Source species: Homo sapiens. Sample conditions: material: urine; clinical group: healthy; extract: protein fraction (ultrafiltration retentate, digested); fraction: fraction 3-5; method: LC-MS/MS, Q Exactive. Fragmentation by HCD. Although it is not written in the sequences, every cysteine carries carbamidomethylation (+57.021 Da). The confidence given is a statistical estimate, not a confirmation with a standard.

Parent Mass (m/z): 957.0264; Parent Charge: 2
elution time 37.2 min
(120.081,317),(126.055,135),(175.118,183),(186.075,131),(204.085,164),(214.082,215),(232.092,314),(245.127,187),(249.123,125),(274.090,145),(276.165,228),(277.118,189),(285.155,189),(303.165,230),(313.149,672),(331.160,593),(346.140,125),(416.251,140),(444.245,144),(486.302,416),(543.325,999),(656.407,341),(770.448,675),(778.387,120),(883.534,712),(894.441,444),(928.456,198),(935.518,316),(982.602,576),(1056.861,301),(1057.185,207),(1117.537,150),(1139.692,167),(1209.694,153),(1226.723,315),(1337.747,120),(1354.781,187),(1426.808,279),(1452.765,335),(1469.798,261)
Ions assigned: 175.118 = y1, 214.082 = b3-H2O, 232.092 = b3, 276.165 = y2, 285.155 = int. NLG, 303.165 = a4, 313.149 = b4-H2O, 331.160 = b4, 416.251 = a5, 444.245 = b5, 486.302 = y4, 543.325 = y5, 656.407 = y6, 770.448 = y7, 883.534 = y8, 982.602 = y9, 1139.692 = y10, 1209.694 = y11-NH3, 1226.723 = y11, 1337.747 = y12-NH3, 1354.781 = y12, 1452.765 = y13-NH3, 1469.798 = y13
Best match: SGSVIDQSR[+0.9840]VLNLGPITR
Match probability: 0.99
PTMs: citrullination on R9
Theoretical neutral mass: 1912.0378 Da
Matched intensity: 70%
Backbone bonds with an ion: 14 of 17
From protein: Uromodulin (UMOD, P07911)
Position in protein: 589-606
Order taken from the database: S1-S3, P15-I16